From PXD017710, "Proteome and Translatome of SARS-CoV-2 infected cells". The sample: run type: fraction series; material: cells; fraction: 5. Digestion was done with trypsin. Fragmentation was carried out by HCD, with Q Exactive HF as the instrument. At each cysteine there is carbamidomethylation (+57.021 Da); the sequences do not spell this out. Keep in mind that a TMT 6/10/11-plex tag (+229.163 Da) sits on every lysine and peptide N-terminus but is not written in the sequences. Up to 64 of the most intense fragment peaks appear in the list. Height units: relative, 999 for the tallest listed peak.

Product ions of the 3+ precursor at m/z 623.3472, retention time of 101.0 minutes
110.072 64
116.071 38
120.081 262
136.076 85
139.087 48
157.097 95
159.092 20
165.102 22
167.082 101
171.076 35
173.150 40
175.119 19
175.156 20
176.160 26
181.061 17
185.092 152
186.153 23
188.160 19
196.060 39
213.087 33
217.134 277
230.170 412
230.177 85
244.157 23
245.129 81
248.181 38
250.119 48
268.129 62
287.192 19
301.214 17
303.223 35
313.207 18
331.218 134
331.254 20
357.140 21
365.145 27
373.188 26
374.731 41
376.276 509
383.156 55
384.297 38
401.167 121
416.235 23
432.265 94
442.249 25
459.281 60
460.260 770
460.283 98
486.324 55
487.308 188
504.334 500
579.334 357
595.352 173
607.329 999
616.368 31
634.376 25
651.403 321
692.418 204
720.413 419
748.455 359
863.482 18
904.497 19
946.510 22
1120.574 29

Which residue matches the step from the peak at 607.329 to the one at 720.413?
The residue matching the gap of 113.084 is leucine or isoleucine (L/I), residue mass 113.084.

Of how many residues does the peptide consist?
It has 12 residues.

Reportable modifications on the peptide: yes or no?
No, nothing to report.

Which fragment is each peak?
376.276,y1
504.334,y2
651.403,y3
748.455,y4
374.731,y4^2
863.482,y5
331.218,b1
460.260,b2
607.329,b3
720.413,b4
904.497,b6
1120.574,b8
486.324,y2-H2O
487.308,y2-NH3
244.157,y2-NH3^2
634.376,y3-NH3
442.249,b2-H2O
303.223,a1
432.265,a2
579.334,a3
692.418,a4
157.097,internal PS-CO
167.082,internal PS-H2O
185.092,internal PS
213.087,internal DP
217.134,internal PF-CO
245.129,internal PF
373.188,internal PFQ
401.167,internal PSTD
120.081,immonium F
230.170,intact tag

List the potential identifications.
TEFIPSTDPFQK (confidence 0.99)